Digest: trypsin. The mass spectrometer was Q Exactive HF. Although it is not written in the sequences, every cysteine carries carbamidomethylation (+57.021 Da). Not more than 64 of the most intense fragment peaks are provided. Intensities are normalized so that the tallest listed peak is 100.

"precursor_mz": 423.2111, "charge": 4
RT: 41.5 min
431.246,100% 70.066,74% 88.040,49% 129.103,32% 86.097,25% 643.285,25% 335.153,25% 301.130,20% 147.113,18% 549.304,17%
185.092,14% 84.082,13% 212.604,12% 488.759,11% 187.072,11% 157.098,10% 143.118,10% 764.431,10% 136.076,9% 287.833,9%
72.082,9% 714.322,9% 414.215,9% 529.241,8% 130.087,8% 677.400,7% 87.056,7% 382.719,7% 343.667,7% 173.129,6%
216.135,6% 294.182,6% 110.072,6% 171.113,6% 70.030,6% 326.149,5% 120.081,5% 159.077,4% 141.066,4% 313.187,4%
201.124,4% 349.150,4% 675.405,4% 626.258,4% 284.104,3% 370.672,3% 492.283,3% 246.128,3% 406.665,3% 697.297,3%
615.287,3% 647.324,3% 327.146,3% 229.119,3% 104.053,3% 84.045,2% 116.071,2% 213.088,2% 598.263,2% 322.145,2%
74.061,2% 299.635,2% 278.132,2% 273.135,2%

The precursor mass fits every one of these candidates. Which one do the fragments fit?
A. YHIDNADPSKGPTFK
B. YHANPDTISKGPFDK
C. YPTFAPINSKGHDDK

Which one? A, YHIDNADPSKGPTFK. For the b and y ions, the match counts are 17 for A, 3 for B and 2 for C.

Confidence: 99%
Ion assignments:
* 147.113 = y1
* 74.061 = y1++
* 294.182 = y2
* 492.283 = y4
* 549.304 = y5
* 677.400 = y6
* 764.431 = y7
* 382.719 = y7++
* 431.246 = y8++
* 287.833 = y8+++
* 488.759 = y9++
* 301.130 = b2
* 414.215 = b3
* 529.241 = b4
* 643.285 = b5
* 322.145 = b5++
* 714.322 = b6
* 129.103 = y1-H2O
* 130.087 = y1-NH3
* 626.258 = b5-NH3
* 697.297 = b6-NH3
* 349.150 = b6-NH3++
* 406.665 = b7-NH3++
* 273.135 = a2
* 615.287 = a5
* 157.098 = int PS-CO
* 159.077 = int AD-CO
* 185.092 = int PS
* 187.072 = int AD
* 201.124 = int ID-CO
* 213.088 = int DP
* 216.135 = int SK
* 229.119 = int ID
* 313.187 = int PSK
* 70.066 = Imm-P
* 84.082 = Imm-K-NH3
* 86.097 = Imm-L/I
* 87.056 = Imm-N
* 88.040 = Imm-D
* 110.072 = Imm-H
* 120.081 = Imm-F
* 136.076 = Imm-Y